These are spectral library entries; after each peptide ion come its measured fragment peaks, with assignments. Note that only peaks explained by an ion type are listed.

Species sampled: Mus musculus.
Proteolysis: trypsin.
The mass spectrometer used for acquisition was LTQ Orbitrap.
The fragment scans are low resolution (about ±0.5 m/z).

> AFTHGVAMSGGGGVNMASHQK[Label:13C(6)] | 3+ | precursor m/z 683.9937
mz:411.24 int:123 (y7(2+))
mz:505.38 int:232 (y4)
mz:517.93 int:212 (y10(2+))
mz:546.34 int:141 (y11(2+))
mz:566.03 int:99 (b13(2+) or y12-H2O(2+))
mz:575.00 int:221 (y12(2+))
mz:576.36 int:376 (y5)
mz:577.88 int:788 (y18(3+))
mz:611.44 int:849 (y19(3+))
mz:613.31 int:230 (b6)
mz:618.37 int:210 (y13(2+))
mz:672.30 int:837 (b15(2+))
mz:707.35 int:173 (y6)
mz:719.51 int:461 (y15(2+))
mz:737.96 int:160 (b16(2+))
mz:769.15 int:259 (y16(2+))
mz:797.29 int:999 (y17(2+))
mz:804.44 int:191 (y7-NH3)
mz:821.49 int:596 (y7)
mz:822.37 int:167 (y7 13C)
mz:866.14 int:636 (y18(2+))
mz:885.58 int:146 (b19(2+))
mz:916.67 int:454 (y19(2+))
mz:949.75 int:160 (b20(2+))
mz:1016.42 int:114 (b11)
mz:1130.52 int:255 (b13)
P(correct): 99%

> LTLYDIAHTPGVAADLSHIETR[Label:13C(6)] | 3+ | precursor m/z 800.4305
mz:282.33 int:275 (y2)
mz:310.05 int:84 (b3-H2O)
mz:411.27 int:98 (y3)
mz:524.24 int:332 (y4)
mz:559.81 int:192 (y10(2+))
mz:588.18 int:89 (b5-H2O)
mz:661.40 int:286 (y5)
mz:686.18 int:204 (y13(2+))
mz:701.25 int:89 (b6-H2O)
mz:729.28 int:526 (y20(3+))
mz:737.00 int:389 (y14(2+))
mz:748.46 int:475 (y6)
mz:749.51 int:137 (y6 13C)
mz:762.48 int:81 (a7)
mz:772.42 int:113 (b7-H2O)
mz:840.99 int:334 (y16(2+))
mz:861.30 int:324 (y7)
mz:862.48 int:96 (y7 13C)
mz:888.46 int:82 (y17-H2O(2+))
mz:897.51 int:321 (y17(2+))
mz:938.71 int:161 (b18(2+))
mz:955.17 int:341 (y18(2+))
mz:976.35 int:233 (y8)
mz:995.16 int:139 (b19(2+))
mz:1029.50 int:92 (y9-H2O)
mz:1036.60 int:386 (y19(2+))
mz:1047.41 int:166 (y9)
mz:1050.74 int:304 (b20-H2O(2+))
mz:1059.73 int:999 (b20(2+))
mz:1092.91 int:225 (y20(2+))
mz:1118.50 int:156 (y10)
mz:1371.61 int:320 (y13)
mz:1372.63 int:148 (y13 13C)
P(correct): 99%

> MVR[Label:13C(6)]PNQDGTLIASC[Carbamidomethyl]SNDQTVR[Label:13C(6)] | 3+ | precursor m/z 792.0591
mz:381.31 int:103 (y3)
mz:509.43 int:81 (y4)
mz:550.82 int:97 (b10-H2O(2+))
mz:560.01 int:182 (b10(2+))
mz:563.43 int:72 (y10-H2O(2+))
mz:572.48 int:73 (y10(2+))
mz:616.49 int:352 (b11(2+))
mz:624.56 int:69 (y5)
mz:652.10 int:357 (b12(2+))
mz:686.60 int:99 (b13-H2O(2+))
mz:695.52 int:305 (b13(2+))
mz:738.59 int:142 (y6)
mz:766.67 int:121 (b14-H2O(2+))
mz:775.66 int:349 (b14(2+))
mz:818.85 int:155 (b15(2+))
mz:825.48 int:229 (y7)
mz:867.16 int:62 (b16-H2O(2+))
mz:876.23 int:169 (b16(2+))
mz:933.47 int:185 (b17(2+))
mz:985.61 int:92 (y8)
mz:997.62 int:379 (b18(2+))
mz:1048.28 int:205 (b19(2+))
mz:1072.53 int:292 (y9)
mz:1088.78 int:537 (b20-H2O(2+))
mz:1097.71 int:999 (b20(2+))
mz:1118.67 int:95 (b10)
mz:1143.63 int:161 (y10)
mz:1231.70 int:109 (b11)
P(correct): 99%

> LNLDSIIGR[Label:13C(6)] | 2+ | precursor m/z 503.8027
mz:181.18 int:27 (y1)
mz:211.22 int:48 (b2-NH3)
mz:228.11 int:231 (b2)
mz:238.24 int:180 (y2)
mz:341.29 int:99 (b3)
mz:351.39 int:236 (y3)
mz:439.20 int:88 (b4-NH3)
mz:456.27 int:107 (b4)
mz:464.47 int:198 (y4)
mz:494.30 int:999 (precursor-H2O(2+))
mz:526.35 int:43 (b5-NH3)
mz:543.36 int:41 (b5)
mz:551.59 int:306 (y5)
mz:638.34 int:22 (b6-H2O)
mz:639.40 int:65 (b6-NH3)
mz:656.42 int:70 (b6)
mz:666.62 int:541 (y6)
mz:752.52 int:86 (b7-NH3)
mz:761.49 int:26 (y7-H2O)
mz:769.48 int:52 (b7)
mz:779.55 int:768 (y7)
mz:893.59 int:62 (y8)
P(correct): 99%